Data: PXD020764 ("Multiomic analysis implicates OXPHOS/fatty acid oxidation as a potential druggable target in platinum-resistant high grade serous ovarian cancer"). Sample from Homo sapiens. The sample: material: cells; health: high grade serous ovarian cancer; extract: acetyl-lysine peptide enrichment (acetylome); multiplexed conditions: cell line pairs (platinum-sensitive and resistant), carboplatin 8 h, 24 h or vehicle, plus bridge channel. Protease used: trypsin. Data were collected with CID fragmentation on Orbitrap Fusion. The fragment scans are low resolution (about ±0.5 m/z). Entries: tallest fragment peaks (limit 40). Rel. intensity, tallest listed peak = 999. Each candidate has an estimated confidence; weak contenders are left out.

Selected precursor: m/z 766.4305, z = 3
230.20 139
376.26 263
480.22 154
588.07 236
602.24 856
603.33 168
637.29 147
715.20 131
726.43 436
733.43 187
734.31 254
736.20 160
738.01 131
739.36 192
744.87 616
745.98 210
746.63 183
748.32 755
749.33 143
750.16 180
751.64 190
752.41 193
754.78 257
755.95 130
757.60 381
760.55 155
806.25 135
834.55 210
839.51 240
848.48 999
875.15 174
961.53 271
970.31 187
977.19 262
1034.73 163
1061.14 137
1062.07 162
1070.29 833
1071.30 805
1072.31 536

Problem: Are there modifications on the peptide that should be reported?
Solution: Yes, this peptide has a TMT 6/10/11-plex tag on the N-terminus, acetylation on K5, a TMT 6/10/11-plex tag on K11 and a TMT 6/10/11-plex tag on K14.

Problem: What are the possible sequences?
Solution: (tmt)-DGFSK(ac)SMVNTK(tmt)PEK(tmt)
Est. probability: 0.99

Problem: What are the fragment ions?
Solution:
* 376.26 = y1
* 602.24 = y3
* 480.22 = y4²⁺
* 588.07 = y6²⁺
* 637.29 = y7²⁺
* 746.63 = y9²⁺
* 875.15 = y11²⁺
* 977.19 = y13²⁺
* 806.25 = b5
* 848.48 = b11²⁺
* 961.53 = b13²⁺
* 839.51 = b11-H2O²⁺
* 760.55 = precursor-H2O³⁺
* 603.33 = y3 isotope

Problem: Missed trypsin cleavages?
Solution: No site was missed.

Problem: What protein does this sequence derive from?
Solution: Hsp90 co-chaperone Cdc37 (CDC37, Q16543), residues 122 to 135.